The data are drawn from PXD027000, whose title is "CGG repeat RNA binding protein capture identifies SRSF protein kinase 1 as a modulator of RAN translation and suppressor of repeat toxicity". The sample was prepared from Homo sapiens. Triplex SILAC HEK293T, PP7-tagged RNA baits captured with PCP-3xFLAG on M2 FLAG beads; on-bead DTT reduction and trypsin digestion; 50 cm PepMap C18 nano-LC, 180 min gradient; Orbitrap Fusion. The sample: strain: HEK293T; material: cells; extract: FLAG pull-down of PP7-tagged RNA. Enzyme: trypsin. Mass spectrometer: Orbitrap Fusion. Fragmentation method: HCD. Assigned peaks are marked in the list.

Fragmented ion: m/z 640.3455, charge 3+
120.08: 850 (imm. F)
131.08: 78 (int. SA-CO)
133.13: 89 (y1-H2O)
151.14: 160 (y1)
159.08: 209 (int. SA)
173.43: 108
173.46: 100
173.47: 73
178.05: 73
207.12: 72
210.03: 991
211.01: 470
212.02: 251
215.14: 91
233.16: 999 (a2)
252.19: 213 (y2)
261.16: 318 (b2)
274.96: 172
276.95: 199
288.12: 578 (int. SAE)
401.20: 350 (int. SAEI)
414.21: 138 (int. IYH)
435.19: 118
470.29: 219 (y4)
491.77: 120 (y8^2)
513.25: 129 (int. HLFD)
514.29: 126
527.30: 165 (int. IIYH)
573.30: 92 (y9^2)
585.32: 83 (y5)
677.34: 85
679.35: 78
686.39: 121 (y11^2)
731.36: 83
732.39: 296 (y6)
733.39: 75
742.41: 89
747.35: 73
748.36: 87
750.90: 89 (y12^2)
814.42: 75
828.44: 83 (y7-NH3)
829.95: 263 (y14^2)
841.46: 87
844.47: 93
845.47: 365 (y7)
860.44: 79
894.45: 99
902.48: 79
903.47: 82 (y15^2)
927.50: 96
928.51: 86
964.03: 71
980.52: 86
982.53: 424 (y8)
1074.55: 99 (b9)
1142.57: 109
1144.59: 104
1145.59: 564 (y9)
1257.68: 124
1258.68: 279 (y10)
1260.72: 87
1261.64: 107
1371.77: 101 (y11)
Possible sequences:
- IFSAEIIYHLFDAFTK[Label:2H(4)] | 0.99
Chemical formula: C94H131[2H]4N19O24 | Calculated monoisotopic mass: 1918.0178 Da | Explained intensity: 61% | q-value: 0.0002 | From protein: Eukaryotic translation initiation factor 5B (EIF5B, O60841) | Residues whose order the peaks leave open: S3-A4, A13-F14